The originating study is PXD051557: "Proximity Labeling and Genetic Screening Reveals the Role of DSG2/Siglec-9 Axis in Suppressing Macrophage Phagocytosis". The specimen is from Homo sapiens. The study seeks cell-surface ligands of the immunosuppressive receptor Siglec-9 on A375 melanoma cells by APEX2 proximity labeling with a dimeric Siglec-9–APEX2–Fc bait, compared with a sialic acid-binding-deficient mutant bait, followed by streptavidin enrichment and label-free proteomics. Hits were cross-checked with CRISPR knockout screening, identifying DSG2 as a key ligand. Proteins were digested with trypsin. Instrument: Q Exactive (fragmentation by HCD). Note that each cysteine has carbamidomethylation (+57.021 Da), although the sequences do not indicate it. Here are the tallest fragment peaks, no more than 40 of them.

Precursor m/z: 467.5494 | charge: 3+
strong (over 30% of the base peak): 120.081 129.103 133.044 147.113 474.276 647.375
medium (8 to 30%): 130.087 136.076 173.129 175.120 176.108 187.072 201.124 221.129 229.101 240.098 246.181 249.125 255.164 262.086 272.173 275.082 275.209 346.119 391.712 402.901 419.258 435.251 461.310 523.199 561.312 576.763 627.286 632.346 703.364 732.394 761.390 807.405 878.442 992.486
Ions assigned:
147.113,y1 +K
275.209,y2 +K
461.310,y4 +SV
647.375,y6 +GE
807.405,y7 +C
878.442,y8 +A
992.486,y9 +N
576.763,y10 2+ +C
627.286,y11 2+ +T
249.125,b2 +FT
523.199,b4 +CN
129.103,y1-H2O
130.087,y1-NH3
221.129,a2
187.072,int GE
262.086,int TC
275.082,int CN
346.119,int CNA
120.081,Imm-F
133.044,Imm-C(cam)
Best hit: FTCNACGESVKK
Estimated confidence: 0.99
Modified residues: only the fixed ones
Molecular formula: C57H93N17O20S2
Calculated monoisotopic mass: 1399.6224 Da
Precursor error: +2.8 ppm
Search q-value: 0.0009
From protein: Cell growth-regulating nucleolar protein (LYAR, Q9NX58)
Organism: Homo sapiens
Observed mass: 1399.626 Da
Stretches of unproven order: G7-E8, S9-V10